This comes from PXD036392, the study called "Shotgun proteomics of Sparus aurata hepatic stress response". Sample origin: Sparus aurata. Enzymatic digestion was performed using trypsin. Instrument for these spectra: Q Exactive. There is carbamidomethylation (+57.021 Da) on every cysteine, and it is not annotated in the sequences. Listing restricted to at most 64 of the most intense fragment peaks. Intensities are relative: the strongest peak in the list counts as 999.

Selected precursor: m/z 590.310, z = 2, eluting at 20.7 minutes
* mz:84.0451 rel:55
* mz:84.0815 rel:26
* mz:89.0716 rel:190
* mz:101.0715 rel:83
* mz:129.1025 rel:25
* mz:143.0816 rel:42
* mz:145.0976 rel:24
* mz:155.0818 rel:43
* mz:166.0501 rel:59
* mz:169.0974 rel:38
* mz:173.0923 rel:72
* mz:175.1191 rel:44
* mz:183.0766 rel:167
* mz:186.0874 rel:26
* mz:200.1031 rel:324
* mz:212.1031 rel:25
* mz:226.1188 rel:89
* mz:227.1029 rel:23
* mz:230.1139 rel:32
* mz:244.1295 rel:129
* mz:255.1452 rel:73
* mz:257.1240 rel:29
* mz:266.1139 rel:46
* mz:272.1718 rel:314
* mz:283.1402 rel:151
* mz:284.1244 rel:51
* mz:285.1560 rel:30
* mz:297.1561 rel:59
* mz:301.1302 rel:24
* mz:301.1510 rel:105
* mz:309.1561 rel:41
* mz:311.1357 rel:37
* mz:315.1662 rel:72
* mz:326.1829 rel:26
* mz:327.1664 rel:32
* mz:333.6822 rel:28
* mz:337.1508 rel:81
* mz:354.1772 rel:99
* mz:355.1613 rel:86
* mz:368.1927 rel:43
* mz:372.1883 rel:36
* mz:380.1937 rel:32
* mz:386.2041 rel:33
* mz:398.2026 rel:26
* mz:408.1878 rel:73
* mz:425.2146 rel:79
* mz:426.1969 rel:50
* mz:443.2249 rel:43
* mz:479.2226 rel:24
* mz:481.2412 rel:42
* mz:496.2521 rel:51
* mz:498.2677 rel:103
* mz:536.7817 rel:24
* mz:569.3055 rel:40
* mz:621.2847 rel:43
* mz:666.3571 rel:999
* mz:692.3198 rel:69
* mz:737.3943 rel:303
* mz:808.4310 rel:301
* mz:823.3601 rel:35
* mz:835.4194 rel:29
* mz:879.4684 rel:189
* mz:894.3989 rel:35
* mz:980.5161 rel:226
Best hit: AQTAAAPAPEPR
Confidence: 99%
Modified residues: none
Bonds covered: 9 of 11
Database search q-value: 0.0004
From protein: Succinate dehydrogenase [ubiquinone] iron-sulfur subunit, mitochondrial (SDHB, A0A671VKF0)
Measured neutral mass: 1178.605 Da
Cleavage: one end was not made by the enzyme
Annotation:
* 84.0451 = E-H2O immonium
* 101.0715 = Q immonium
* 143.0816 = internal AA
* 145.0976 = internal TA-CO
* 155.0818 = internal TA-H2O
* 169.0974 = internal AP
* 173.0923 = internal TA
* 175.1191 = y1
* 183.0766 = b2-NH3
* 200.1031 = b2
* 212.1031 = internal QT-H2O
* 226.1188 = internal TAA-H2O
* 227.1029 = internal PE
* 230.1139 = internal QT
* 244.1295 = internal TAA
* 255.1452 = y2-NH3
* 272.1718 = y2
* 283.1402 = b3-H2O
* 284.1244 = b3-NH3
* 301.1510 = b3
* 315.1662 = internal TAAA
* 333.6822 = y6++
* 354.1772 = b4-H2O
* 355.1613 = b4-NH3
* 372.1883 = b4
* 425.2146 = b5-H2O
* 426.1969 = b5-NH3
* 443.2249 = b5
* 481.2412 = y4-NH3
* 496.2521 = b6-H2O
* 498.2677 = y4
* 569.3055 = y5
* 666.3571 = y6
* 737.3943 = y7
* 808.4310 = y8
* 879.4684 = y9
* 980.5161 = y10